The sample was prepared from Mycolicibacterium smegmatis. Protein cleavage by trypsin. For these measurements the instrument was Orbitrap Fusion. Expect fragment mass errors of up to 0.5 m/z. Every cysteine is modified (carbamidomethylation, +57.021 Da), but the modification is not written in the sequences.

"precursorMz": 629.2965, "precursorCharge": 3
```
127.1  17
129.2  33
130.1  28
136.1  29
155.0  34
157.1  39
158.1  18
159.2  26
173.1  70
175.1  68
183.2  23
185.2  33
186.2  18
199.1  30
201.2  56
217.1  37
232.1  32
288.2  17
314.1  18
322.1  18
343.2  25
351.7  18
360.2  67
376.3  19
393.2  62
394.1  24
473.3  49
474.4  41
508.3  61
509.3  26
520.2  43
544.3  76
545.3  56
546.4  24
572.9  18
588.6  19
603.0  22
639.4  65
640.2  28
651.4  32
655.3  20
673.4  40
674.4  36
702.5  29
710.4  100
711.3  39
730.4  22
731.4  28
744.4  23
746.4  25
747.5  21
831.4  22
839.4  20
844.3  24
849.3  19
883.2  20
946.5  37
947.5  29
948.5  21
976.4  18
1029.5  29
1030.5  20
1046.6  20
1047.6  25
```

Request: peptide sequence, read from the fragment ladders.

A precursor at m/z 629.2965 with charge 3+ means a neutral mass of 1884.868 Da.

Beginning at water plus a proton (19.018), read the y ions from the C-terminus:
y1 175.1: +156.1 = R
y2 322.1: +147.0 = F
y3 393.2: +71.1 = A
y4 508.3: +115.1 = D
y5 639.4: +131.1 = M
y6 710.4: +71.0 = A
y7 839.4: +129.0 = E
Step from the last y ion to MH+: 1046.5 = an open gap

Reading the b ions from the N-terminus, with a proton (1.007) as the start:
b2 201.2: +200.2 = a gap that may be A + E, or L/I + S, or T + V (this step gives no order)
b4 520.2: +319.0 = a gap that may be R + Y (this step gives no order)
b6 730.4: +210.2 = a gap that may be L/I + P (this step gives no order)
b7 831.4: +101.0 = T
b8 946.5: +115.1 = D
b9 1047.6: +101.1 = T

Reading, N- to C-terminus: <200.2><319.0><210.2>TDTEAMDAFR (unresolved stretches are given as masses).

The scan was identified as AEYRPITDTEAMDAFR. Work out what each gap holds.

- AE: calculated 200.080, observed 200.2
- YR: calculated 319.164, observed 319.0
- PI: calculated 210.137, observed 210.2
Peptide mass: 1884.868 Da (calculated).

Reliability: high
Ion assignments:
136.1 → immonium Y
157.1 → y1-H2O
173.1 → a2
175.1 → y1
201.2 → b2
322.1 → y2
393.2 → y3
508.3 → y4
509.3 → y4 iso1
520.2 → b4
639.4 → y5
640.2 → y5 iso1
702.5 → a6
710.4 → y6
711.3 → y6 iso1
730.4 → b6
831.4 → b7
839.4 → y7
946.5 → b8
1029.5 → b9-H2O
1030.5 → b9-H2O iso1
1047.6 → b9